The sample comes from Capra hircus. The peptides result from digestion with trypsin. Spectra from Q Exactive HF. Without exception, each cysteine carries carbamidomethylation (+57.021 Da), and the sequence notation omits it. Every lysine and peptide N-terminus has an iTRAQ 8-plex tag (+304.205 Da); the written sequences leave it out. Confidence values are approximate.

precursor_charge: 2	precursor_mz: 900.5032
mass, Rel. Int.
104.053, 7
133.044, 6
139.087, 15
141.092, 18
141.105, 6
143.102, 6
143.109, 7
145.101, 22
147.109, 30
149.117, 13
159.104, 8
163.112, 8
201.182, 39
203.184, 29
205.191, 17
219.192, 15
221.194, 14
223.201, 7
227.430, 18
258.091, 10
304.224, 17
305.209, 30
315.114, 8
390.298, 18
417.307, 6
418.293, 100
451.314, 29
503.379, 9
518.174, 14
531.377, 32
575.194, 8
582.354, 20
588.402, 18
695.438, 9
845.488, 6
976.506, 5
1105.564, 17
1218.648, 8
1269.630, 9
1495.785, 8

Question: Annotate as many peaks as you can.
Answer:
mz,ion
451.314,y1 +K
582.354,y2 +M
695.438,y3 +I
1269.630,y8
418.293,b1 +L
531.377,b2 +L
588.402,b3 +G
845.488,b5 +PC
976.506,b6 +M
1105.564,b7 +E
1218.648,b8 +I
390.298,a1
503.379,a2
258.091,internal PC
518.174,internal PCME
104.053,Imm-M
133.044,Imm-C(cam)
305.209,whole tag

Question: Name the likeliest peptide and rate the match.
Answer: LLGPCMEIMK
How sure: firm, 99%

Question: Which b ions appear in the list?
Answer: b1, b2, b3, b5, b6, b7 and b8.

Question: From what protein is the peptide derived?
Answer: Cyclic nucleotide-binding domain-containing protein (A0A8C2QUH0), residues 383 to 392; the same sequence is also encoded elsewhere (other genes: 5).

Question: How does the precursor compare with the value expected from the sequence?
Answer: Theoretical m/z 900.5057; mass error -2.8 ppm.